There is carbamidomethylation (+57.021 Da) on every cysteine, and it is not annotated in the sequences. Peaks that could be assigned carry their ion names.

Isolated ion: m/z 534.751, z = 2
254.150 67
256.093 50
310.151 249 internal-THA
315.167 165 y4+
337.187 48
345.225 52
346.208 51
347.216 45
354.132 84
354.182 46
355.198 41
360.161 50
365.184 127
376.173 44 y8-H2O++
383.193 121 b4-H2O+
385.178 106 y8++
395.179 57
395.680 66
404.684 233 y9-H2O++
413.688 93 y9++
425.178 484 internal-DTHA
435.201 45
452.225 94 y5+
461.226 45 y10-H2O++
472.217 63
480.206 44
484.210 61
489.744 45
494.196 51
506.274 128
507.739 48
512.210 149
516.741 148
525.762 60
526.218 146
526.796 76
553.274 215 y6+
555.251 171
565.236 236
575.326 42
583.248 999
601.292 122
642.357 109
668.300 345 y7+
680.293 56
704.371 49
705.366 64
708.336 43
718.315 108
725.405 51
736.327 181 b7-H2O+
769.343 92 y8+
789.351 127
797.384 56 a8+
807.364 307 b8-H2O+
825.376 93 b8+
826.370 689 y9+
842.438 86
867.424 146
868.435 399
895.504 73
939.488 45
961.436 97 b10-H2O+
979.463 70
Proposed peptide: ELGTDTHAPGA
Confidence: firm
Mods: none | Elemental formula: C44H69N13O18 | Monoisotopic mass: 1067.4884 Da | Backbone bonds with an ion: 7 of 10 | Protein's organism: Myxococcus xanthus | Precursor neutral mass: 1067.487 Da | Cleavage: one end was not made by the enzyme

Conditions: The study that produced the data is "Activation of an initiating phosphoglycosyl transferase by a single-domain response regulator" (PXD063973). The analysed material came from Myxococcus xanthus DK 1622. The protease used was trypsin. Note that the data were acquired on Orbitrap Exploris 480 with HCD fragmentation.